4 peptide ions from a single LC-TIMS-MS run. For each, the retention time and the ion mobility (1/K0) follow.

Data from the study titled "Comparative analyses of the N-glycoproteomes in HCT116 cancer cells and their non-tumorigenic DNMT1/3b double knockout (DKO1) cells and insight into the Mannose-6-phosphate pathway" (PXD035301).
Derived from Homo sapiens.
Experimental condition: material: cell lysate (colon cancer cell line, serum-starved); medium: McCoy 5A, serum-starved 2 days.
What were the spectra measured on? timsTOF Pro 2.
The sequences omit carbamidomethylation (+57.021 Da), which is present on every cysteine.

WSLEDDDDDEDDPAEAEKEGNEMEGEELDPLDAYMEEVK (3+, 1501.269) RT 92.1 min; 1/K0 = 1.200
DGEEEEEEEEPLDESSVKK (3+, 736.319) RT 30.3 min; 1/K0 = 0.912
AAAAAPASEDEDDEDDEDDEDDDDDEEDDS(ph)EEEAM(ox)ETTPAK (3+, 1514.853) RT 42.4 min; 1/K0 = 1.149
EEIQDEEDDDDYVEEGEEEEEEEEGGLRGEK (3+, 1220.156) RT 56.8 min; 1/K0 = 1.061